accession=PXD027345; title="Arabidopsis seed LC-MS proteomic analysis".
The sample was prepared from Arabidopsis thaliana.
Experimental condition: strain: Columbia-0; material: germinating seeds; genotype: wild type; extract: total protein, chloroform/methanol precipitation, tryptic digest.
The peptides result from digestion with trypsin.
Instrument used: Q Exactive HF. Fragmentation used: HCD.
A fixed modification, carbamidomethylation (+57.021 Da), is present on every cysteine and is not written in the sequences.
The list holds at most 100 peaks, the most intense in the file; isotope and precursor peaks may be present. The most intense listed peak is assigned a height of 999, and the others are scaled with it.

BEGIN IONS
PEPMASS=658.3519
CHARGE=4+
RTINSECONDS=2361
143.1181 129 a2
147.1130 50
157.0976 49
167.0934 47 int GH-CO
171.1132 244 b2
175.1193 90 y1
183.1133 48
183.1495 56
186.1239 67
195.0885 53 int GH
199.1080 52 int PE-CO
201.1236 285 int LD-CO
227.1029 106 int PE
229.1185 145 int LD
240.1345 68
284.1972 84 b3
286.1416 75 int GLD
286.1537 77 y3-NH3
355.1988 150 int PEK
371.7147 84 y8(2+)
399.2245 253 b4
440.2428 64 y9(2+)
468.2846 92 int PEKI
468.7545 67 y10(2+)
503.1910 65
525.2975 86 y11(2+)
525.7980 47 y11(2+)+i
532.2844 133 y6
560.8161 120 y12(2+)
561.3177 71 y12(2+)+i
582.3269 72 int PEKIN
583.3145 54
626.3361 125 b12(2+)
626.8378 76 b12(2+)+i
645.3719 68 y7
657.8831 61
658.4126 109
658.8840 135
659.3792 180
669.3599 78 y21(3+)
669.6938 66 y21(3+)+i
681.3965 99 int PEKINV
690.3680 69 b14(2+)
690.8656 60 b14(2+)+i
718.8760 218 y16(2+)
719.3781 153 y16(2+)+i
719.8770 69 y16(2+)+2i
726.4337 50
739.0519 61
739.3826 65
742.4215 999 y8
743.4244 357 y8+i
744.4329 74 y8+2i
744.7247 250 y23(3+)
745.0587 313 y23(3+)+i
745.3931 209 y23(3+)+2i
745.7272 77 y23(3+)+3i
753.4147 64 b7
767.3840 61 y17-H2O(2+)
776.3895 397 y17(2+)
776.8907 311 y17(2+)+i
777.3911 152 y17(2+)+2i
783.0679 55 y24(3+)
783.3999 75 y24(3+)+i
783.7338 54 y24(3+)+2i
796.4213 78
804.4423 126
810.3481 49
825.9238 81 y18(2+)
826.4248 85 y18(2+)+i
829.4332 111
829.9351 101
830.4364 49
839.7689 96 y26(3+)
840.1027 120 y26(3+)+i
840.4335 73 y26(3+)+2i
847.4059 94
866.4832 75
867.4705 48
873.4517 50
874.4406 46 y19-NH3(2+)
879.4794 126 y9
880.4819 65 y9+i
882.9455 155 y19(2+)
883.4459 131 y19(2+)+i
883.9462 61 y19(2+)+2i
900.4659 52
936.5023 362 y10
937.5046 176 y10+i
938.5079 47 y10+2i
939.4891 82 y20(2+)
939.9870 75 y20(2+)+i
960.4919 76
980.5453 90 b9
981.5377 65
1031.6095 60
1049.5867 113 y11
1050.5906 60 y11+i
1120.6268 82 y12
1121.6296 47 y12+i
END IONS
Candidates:
- LGLDPEKINVN[+0.9840]GGAMAIGHPLGATGAR [secure]
Chemical formula: C113H188N34O36S
Bonds covered: 20 of 26
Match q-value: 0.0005
Neutral mass: 2629.378 Da
Stretches of unproven order: P5-E6, G13-A14, G22-A26